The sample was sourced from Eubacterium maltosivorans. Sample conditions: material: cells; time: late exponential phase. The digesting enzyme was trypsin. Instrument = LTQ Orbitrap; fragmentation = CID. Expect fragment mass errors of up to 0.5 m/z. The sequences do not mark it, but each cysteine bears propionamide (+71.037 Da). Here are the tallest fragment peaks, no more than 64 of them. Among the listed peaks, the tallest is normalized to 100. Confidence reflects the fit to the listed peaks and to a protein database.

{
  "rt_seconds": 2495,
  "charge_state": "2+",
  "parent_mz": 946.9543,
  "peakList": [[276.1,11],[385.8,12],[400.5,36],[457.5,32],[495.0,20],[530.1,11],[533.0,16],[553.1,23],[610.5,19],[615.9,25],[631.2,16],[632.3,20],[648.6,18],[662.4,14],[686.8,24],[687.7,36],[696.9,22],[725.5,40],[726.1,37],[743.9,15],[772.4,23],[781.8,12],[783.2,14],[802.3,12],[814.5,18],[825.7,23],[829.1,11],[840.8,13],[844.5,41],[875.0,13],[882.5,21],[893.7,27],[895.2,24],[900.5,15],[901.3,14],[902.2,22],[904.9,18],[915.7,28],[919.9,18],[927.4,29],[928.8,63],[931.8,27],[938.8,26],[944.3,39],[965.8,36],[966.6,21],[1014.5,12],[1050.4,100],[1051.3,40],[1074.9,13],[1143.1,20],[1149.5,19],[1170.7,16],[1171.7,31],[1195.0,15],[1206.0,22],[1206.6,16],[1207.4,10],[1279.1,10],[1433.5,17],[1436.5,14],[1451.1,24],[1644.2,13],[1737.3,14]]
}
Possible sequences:
- TLNDGDKVTFDTEQGPR, probability 99%
Mods: none
Calculated mass: 1891.8912 Da
Matched intensity: 28%
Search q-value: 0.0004
Order not fixed by the main ion series: T1-D4, D6-K7, T12-E13, Q14-R17
Matched peaks:
y4+ 457.5
y12++ 696.9
y13++ 725.5
b7-H2O+ 726.1
y14++ or b14++ 783.2
y7+ 802.3
b9-NH3+ 927.4
b9+ 944.3
y9+ 1050.4
y9+ M+1 1051.3
y10+ 1149.5
b11+ 1206.6
b13+ 1436.5